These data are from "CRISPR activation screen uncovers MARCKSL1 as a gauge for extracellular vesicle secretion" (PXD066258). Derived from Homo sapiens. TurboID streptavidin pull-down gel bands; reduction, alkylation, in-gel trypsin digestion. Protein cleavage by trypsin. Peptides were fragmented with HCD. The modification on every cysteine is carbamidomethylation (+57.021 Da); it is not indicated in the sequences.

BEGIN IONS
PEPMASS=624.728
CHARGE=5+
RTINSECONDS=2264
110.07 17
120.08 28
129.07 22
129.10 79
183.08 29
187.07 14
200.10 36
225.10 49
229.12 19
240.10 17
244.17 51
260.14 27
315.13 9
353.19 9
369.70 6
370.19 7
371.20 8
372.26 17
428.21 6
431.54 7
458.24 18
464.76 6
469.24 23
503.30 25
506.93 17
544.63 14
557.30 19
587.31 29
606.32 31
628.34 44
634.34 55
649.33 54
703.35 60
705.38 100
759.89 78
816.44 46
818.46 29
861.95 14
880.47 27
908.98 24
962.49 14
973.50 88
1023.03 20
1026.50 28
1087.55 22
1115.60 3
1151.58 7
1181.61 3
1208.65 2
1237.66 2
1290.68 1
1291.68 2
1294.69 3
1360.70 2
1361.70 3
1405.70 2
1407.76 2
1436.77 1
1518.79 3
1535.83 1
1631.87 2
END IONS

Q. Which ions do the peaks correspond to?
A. 110.07 immonium H, 120.08 immonium F, 129.10 y1-H2O, 187.07 internal GE, 225.10 b2, 229.12 internal ID, 244.17 y2, 260.14 internal MK, 315.13 internal QGE, 353.19 y6++, 372.26 y3, 428.21 internal LQGE, 431.54 b11+++, 469.24 b12+++, 503.30 y4, 506.93 b13+++, 544.63 b14+++, 587.31 b15+++, 606.32 b16+++, 634.34 y5, 649.33 b17+++, 703.35 b12++, 705.38 y6, 759.89 b13++, 816.44 b14++, 818.46 y7, 880.47 b15++, 908.98 b16++, 973.50 b17++, 1023.03 b18++, 1087.55 b19++, 1151.58 b20++, 1360.70 y12, 1361.70 y12 isotope, 1405.70 b12, 1518.79 b13, 1631.87 b14

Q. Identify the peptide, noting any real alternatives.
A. SHGIDLDHNRFLILQGEVEQIAMMKPK
Assignment confidence: secure
Other candidates: nothing close

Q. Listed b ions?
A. b2, b11, b12, b13, b14, b15, b16, b17, b18, b19 and b20.